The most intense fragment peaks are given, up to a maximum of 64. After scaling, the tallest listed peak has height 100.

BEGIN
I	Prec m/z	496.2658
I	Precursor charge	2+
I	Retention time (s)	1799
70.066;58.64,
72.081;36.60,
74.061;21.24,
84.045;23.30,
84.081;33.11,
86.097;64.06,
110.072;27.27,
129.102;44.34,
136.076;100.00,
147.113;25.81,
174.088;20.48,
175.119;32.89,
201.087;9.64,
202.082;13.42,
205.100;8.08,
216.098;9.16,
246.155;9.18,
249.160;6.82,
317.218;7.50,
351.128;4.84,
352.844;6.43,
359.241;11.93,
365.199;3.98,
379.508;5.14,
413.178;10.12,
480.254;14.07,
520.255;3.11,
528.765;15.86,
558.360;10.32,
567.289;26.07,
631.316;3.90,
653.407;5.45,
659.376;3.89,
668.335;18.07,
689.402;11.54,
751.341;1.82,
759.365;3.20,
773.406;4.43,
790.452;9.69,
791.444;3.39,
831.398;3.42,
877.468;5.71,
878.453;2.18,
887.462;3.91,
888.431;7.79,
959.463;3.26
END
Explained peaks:
| m/z | ion |
|---|---|
| 147.113 | y_1 |
| 317.218 | y_3 |
| 558.360 | y_5 |
| 689.402 | y_6 |
| 790.452 | y_7 |
| 202.082 | b_2 |
| 129.102 | y_1-H2O |
| 174.088 | a_2 |
| 72.081 | immonium V |
| 74.061 | immonium T |
| 84.045 | immonium Q-NH3 |
| 84.081 | immonium K-NH3 |
| 86.097 | immonium L/I |
Plausible peptides:
* NSTMIQAVK, 0.99
Modifications: none; Precursor mass error: +0.2 ppm; Source protein: mRNA-decapping enzyme 1A (Dcp1a, Q91YD3); Observed mass: 990.517 Da; Order not shown by the fragments: N1-S2, I5-Q6, A7-V8
Probably co-isolated: QSTNPADNYHLAR, 3+, precursor 496.24. Ions: y_1 175.119, b_2 216.098, y_2 246.155, y_3 359.241, y_6 773.406, y_7 888.431, y_8 959.463

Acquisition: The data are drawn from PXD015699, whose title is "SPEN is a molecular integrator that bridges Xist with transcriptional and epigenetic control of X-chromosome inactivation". organism=Mus musculus. Sample details: material: nuclear extract; extract: GFP-trap immunoprecipitate. Protease for the digest: trypsin. Mass spectrometer: Q Exactive HF-X. Fragmentation method: HCD.